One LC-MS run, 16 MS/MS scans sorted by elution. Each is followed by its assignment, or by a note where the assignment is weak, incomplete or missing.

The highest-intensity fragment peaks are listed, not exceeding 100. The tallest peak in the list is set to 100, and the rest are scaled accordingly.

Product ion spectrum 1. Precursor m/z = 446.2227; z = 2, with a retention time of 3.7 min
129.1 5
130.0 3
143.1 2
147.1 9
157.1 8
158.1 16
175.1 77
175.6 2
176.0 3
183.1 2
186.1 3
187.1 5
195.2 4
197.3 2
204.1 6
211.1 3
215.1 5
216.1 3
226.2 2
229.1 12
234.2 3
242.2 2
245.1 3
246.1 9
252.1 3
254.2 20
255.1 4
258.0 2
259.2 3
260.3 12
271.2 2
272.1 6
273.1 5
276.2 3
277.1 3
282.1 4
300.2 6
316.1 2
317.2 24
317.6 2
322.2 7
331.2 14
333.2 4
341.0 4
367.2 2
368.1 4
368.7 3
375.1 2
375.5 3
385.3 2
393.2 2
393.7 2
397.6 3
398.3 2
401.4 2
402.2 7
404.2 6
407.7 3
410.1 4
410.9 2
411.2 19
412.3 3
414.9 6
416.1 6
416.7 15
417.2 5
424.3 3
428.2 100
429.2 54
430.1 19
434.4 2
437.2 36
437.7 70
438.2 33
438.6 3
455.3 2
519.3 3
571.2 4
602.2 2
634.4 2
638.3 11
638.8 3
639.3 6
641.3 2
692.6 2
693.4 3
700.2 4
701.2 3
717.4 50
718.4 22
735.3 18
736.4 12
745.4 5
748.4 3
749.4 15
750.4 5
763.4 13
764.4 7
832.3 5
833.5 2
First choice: RPSNFDR 0.80; or another sequence or form 0.20
Peak annotations: y1 175.1; precursor-H2O^2+ 437.7; b6 717.4; b6 13C 718.4; b2 254.2; y6 735.3; y1-NH3 158.1; y5 638.3; y1-H2O 157.1; y2-H2O 272.1; a1 129.1; b4 455.3; a2 226.2

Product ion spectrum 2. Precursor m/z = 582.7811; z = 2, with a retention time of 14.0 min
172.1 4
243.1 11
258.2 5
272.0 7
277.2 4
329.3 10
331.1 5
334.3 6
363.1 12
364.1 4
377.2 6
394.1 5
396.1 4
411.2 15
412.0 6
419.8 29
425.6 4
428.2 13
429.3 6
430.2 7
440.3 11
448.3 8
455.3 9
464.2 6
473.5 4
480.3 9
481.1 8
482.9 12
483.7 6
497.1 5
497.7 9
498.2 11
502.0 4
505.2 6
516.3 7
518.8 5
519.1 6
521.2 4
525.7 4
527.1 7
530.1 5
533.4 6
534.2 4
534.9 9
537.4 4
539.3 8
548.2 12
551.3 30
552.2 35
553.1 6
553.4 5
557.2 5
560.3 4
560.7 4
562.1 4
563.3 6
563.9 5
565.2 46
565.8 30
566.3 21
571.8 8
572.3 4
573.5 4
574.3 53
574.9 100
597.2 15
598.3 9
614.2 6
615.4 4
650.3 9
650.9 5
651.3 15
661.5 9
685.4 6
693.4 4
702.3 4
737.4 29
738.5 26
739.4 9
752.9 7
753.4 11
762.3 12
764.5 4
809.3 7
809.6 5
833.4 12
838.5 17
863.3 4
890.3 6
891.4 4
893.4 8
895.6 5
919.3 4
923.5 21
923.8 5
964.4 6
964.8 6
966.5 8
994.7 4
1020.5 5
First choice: none found

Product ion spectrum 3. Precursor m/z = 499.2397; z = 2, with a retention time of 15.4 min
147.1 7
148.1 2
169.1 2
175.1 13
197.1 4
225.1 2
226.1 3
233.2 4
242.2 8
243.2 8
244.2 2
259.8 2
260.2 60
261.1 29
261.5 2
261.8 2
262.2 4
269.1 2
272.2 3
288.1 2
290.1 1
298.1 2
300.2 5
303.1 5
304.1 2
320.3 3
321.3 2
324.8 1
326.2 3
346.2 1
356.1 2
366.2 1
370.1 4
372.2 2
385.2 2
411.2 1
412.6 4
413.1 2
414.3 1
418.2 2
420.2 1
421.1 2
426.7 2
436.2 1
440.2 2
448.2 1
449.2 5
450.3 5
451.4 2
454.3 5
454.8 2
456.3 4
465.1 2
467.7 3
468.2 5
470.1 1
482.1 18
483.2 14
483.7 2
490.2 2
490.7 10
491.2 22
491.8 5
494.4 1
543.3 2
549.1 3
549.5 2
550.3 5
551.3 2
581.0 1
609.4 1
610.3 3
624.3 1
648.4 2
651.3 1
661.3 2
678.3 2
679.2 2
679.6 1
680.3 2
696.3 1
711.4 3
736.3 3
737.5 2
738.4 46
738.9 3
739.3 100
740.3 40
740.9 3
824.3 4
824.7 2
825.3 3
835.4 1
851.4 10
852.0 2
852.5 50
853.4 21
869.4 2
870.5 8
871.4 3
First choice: not identified

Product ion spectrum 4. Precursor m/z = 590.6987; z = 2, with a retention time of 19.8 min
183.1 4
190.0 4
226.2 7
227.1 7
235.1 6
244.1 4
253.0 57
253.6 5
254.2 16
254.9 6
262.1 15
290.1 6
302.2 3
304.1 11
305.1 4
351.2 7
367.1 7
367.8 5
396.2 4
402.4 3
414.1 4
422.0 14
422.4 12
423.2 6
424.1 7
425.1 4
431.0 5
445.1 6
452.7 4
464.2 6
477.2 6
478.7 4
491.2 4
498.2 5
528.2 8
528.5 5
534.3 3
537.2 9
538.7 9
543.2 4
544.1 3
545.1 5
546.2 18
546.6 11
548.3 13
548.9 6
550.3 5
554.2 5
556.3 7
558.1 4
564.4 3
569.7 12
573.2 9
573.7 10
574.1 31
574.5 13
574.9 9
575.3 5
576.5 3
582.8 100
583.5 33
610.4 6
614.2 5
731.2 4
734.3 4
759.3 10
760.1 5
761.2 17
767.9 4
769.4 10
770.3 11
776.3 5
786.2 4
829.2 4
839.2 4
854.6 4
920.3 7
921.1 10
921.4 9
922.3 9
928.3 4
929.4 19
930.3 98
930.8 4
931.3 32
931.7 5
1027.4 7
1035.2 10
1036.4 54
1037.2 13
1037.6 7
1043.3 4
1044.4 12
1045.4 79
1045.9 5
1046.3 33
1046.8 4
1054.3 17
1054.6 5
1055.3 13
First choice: no peptide assigned

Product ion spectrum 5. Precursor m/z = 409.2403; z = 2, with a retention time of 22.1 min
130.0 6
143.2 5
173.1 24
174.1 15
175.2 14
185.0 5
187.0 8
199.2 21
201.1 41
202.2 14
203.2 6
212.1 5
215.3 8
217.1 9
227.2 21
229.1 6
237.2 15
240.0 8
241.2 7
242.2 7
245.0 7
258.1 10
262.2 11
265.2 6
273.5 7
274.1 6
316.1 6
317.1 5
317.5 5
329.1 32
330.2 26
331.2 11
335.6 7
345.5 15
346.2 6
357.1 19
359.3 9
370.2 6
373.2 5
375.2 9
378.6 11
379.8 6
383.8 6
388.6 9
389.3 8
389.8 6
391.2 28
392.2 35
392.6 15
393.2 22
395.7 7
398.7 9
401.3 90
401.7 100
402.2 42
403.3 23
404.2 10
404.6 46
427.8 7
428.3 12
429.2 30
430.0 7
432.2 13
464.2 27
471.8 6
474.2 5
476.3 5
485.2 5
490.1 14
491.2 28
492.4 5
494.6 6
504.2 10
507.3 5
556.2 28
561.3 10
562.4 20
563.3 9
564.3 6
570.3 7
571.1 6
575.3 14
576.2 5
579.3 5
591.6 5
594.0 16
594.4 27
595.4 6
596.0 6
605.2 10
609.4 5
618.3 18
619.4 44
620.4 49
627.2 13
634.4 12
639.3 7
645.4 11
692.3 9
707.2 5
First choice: unknown

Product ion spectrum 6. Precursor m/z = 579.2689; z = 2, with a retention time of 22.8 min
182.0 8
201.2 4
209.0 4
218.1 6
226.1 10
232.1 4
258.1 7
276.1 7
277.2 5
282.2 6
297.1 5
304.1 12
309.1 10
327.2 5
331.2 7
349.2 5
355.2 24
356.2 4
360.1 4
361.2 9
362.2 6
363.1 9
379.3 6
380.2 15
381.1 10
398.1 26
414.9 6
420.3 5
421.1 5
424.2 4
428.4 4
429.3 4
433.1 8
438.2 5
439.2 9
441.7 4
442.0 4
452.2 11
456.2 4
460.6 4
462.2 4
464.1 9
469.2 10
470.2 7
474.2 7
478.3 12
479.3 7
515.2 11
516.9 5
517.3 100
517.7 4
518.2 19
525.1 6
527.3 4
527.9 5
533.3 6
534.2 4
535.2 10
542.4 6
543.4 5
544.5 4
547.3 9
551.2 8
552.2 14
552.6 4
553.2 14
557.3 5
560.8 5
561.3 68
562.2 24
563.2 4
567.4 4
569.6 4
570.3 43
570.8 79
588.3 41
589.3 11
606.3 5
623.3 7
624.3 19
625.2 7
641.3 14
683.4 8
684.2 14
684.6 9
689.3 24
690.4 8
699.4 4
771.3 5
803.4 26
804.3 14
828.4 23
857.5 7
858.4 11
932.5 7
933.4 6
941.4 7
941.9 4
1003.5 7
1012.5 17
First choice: no reliable match

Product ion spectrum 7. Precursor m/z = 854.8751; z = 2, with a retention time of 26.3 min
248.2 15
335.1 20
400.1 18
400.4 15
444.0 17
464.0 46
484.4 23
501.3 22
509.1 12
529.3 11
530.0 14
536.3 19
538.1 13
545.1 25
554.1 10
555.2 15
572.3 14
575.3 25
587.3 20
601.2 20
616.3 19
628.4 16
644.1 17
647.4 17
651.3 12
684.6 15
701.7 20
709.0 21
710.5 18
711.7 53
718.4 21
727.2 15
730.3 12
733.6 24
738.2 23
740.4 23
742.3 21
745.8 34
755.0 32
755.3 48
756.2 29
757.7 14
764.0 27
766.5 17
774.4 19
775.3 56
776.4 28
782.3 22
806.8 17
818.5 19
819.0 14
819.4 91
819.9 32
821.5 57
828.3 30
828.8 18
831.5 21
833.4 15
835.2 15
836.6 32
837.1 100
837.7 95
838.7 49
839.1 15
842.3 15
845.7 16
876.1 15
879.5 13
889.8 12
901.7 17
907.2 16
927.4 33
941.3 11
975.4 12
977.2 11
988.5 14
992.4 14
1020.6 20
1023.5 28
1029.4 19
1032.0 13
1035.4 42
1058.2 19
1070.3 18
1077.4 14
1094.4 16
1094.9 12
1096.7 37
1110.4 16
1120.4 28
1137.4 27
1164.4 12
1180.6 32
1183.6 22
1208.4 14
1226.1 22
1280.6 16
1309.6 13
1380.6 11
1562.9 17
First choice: AEQATAEETNAEESTK 0.98
Calculated monoisotopic mass: 1707.7435 Da | Precursor error: -4.6 ppm | Residues the ladder does not order: T9-E12, T15-K16
Peak annotations: y15^2+ 819.4; y4 464.0; y14^2+ 755.0; y10-NH3 1120.4; y10 1137.4; y5-H2O 575.3; b5 501.3; y3 335.1; b4 400.1; b6-NH3 555.2; y2 248.2; b6 572.3; y11 1208.4; y8 879.5; y12 1309.6; y13 1380.6; b6-H2O 554.1

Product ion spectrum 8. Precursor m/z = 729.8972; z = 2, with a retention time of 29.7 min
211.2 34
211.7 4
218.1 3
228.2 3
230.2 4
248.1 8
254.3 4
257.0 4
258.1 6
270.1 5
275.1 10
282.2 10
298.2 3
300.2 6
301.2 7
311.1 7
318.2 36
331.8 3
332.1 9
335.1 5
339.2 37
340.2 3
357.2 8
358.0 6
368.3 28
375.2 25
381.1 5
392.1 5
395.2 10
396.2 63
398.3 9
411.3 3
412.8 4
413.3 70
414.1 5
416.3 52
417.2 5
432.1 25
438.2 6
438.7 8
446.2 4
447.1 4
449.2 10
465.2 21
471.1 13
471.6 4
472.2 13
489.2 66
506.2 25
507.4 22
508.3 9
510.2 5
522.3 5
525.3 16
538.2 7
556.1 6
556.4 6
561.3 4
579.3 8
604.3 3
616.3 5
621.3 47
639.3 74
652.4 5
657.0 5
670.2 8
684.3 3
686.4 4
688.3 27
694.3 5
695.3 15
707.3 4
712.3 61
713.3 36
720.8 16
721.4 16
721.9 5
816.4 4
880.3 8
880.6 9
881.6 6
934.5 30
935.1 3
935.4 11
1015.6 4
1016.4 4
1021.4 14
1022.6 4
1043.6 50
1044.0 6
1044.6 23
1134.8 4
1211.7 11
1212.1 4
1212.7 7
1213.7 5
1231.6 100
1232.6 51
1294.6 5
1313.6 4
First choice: no confident match

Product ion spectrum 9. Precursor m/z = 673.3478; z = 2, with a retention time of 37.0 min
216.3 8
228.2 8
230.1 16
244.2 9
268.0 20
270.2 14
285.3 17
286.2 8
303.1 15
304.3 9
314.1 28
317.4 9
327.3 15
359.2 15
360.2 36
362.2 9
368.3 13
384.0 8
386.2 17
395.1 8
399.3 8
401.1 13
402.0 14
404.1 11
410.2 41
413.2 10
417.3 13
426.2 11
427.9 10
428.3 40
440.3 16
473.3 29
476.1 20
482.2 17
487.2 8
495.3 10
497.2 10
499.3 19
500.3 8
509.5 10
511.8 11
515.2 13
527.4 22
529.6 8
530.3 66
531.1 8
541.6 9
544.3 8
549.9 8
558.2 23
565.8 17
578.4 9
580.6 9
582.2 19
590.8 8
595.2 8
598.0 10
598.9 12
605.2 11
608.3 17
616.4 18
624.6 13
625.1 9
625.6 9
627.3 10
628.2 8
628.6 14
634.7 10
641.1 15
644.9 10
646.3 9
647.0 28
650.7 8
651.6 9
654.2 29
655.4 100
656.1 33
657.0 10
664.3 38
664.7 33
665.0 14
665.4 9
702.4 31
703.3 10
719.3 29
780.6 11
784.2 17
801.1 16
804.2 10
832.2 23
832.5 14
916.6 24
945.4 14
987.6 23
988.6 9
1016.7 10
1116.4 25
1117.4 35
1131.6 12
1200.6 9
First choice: no peptide assigned

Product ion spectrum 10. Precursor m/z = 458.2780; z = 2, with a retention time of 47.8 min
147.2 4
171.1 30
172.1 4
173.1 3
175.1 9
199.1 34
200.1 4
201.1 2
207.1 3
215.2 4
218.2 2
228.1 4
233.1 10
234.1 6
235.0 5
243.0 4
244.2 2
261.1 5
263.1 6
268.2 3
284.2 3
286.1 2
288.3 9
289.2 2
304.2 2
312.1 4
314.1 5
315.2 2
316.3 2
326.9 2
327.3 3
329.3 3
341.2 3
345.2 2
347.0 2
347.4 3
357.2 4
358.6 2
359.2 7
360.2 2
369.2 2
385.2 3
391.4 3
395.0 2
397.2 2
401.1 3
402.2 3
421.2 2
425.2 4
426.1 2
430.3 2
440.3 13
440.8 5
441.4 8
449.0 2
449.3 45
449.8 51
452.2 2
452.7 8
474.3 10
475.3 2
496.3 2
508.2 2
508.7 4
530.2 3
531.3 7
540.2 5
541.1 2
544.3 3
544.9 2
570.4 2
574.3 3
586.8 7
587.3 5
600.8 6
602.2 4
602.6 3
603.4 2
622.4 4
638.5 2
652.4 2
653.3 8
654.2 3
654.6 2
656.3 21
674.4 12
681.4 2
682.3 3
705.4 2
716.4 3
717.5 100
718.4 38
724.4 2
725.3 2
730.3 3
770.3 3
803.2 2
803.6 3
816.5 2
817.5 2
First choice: VVDAALISK 0.50; or another sequence or form 0.50
Peak annotations: y7 717.5; precursor-H2O^2+ 449.3; y7 13C 718.4; b2 199.1; a2 171.1; y5 531.3; b3 314.1; y1 147.2; b7 682.3; b4 385.2

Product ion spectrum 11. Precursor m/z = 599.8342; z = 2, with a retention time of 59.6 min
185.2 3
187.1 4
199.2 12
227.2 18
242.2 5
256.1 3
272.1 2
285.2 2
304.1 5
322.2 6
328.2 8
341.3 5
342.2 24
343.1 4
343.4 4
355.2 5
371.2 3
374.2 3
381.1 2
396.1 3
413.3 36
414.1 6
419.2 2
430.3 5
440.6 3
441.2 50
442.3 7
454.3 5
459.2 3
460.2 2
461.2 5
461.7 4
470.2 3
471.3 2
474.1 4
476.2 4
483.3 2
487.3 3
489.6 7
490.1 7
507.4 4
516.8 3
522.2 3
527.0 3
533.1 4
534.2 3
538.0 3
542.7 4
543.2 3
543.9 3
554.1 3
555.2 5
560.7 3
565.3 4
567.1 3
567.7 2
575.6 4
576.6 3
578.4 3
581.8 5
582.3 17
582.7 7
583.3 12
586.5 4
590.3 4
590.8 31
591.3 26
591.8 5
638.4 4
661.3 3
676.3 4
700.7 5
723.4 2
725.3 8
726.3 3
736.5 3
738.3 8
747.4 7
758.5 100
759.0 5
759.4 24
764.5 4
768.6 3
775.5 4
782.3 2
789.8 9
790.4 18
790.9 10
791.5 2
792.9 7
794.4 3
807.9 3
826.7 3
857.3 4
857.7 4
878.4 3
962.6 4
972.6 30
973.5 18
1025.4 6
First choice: LIDVPSSGPSVK 0.90
Calculated monoisotopic mass: 1197.6605 Da | Precursor error: -5.5 ppm | Residues the ladder does not order: P9-K12
Peak annotations: y8 758.5; b4 441.2; a4 or y4-NH3 413.3; precursor-H2O^2+ 590.8; y10 972.6; b3 342.2; y10 13C 973.5; b2 227.2; a2 199.2; b4 13C 442.3; y4 430.3; y5 487.3; y7 661.3

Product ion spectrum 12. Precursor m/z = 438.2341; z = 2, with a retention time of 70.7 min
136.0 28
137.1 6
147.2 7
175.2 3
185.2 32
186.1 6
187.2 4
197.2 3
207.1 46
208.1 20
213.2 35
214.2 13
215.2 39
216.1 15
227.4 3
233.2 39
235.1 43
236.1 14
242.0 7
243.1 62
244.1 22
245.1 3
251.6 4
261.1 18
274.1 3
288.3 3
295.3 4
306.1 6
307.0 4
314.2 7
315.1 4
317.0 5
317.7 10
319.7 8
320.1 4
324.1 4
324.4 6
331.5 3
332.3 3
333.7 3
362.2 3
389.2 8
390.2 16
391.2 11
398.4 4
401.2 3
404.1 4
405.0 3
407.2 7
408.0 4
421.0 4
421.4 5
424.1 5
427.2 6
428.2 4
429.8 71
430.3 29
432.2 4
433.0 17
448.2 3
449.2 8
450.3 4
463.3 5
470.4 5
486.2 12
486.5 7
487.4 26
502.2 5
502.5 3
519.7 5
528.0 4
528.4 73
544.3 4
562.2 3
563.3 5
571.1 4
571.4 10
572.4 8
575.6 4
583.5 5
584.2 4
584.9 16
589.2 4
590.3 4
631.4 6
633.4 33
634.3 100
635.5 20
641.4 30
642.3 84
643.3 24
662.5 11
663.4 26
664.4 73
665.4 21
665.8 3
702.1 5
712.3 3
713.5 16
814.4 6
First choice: no peptide assigned

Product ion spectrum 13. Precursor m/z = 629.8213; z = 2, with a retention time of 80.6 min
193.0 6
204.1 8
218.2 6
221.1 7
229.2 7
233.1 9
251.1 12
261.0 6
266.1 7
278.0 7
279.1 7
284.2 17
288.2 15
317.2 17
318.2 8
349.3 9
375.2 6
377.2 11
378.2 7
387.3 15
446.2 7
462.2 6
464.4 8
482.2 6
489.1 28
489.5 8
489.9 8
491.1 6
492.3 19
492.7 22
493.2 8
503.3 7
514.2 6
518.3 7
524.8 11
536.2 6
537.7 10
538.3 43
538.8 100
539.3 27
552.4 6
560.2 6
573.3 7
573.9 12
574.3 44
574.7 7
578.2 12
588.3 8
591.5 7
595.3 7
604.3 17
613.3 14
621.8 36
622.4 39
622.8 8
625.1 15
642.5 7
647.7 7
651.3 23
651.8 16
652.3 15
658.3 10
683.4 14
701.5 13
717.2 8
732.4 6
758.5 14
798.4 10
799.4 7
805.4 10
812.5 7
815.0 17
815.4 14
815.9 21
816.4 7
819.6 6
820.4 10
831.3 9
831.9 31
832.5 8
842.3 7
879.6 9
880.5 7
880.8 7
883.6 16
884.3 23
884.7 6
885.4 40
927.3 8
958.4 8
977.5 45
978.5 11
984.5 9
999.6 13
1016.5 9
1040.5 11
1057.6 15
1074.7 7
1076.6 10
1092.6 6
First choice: WDGTPLVDSIR 0.25; or DLASLLDSPGNR selected as M+1 0.05; or another sequence or form 0.70
The fragments do not clearly separate these candidates.
Peak annotations for the first candidate: b8 884.3; b2-H2O 284.2; y2 288.2; y3 375.2

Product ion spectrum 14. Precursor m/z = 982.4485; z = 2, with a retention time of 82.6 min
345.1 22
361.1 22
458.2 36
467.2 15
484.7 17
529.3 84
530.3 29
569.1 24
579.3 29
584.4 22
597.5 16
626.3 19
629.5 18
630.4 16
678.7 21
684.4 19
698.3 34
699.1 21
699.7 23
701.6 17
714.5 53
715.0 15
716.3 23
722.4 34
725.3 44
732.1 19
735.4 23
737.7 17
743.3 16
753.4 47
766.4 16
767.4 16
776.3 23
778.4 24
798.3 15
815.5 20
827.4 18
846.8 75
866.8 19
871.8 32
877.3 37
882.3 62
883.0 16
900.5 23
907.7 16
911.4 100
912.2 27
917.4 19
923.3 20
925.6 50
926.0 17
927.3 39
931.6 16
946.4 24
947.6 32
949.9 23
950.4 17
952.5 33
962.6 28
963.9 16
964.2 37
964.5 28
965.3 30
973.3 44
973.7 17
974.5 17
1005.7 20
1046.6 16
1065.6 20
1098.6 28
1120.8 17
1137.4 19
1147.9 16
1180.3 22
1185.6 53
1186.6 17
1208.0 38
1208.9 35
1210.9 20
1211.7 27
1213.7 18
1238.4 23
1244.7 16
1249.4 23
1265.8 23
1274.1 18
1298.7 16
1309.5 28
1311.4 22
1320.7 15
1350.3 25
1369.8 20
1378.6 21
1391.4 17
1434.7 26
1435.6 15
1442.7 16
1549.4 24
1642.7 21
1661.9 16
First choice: LSAPDGGGEDAQIYEWQK 0.95
Calculated monoisotopic mass: 1962.8959 Da | Precursor error: -6.9 ppm | Residues the ladder does not order: D5-G8, E9-D10, A11-Q12, Y14-K18
Peak annotations: y15^2+ 846.8; y16^2+ 882.3; y5 753.4; precursor-H2O^2+ 973.3; b12 1098.6; y10 1309.5; b13 1211.7; y5-H2O 735.4; y8 1065.6; y17^2+ 926.0; b9-H2O 766.4; y14^2+ 798.3

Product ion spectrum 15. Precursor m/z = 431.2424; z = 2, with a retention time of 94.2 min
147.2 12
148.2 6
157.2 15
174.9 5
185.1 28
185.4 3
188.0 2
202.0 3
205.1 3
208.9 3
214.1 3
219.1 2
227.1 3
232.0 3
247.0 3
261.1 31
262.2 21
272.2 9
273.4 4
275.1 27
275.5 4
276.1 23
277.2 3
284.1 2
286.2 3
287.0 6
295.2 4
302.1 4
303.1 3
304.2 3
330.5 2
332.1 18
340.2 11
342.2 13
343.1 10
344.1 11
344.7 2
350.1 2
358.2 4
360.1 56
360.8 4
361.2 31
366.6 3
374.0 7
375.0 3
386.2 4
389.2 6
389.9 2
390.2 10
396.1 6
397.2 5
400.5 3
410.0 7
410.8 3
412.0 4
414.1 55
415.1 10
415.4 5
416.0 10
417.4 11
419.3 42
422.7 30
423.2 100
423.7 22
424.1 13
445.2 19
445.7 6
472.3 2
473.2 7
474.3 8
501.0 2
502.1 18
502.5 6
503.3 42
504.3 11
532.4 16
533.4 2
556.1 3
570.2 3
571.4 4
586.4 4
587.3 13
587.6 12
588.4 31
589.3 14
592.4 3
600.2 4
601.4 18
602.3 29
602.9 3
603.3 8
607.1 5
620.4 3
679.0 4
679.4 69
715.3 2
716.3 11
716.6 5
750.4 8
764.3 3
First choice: no confident match

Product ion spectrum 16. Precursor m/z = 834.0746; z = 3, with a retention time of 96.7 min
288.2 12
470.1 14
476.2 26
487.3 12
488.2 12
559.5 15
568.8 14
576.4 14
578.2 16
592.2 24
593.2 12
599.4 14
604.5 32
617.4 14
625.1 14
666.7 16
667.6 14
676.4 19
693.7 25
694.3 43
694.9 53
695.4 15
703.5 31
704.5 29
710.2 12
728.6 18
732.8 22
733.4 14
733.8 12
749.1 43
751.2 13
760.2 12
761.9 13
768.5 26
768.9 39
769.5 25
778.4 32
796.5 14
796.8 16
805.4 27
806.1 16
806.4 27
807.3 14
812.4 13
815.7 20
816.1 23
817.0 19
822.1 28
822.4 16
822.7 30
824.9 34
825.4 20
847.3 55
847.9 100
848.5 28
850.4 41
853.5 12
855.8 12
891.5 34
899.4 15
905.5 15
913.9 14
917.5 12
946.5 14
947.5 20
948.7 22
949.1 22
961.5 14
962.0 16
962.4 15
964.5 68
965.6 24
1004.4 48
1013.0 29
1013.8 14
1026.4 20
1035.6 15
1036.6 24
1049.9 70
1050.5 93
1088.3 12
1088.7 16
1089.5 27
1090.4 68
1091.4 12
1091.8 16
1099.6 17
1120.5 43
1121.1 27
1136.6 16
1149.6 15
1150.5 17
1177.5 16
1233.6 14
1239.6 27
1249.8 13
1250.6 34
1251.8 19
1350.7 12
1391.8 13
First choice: unknown

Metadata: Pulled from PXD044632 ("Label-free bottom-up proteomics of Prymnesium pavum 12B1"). Sample from Prymnesium parvum. The protein sample was treated with trypsin for digestion. The instrument was Orbitrap Fusion, and the fragmentation method was CID. Expect fragment mass errors of up to 0.5 m/z.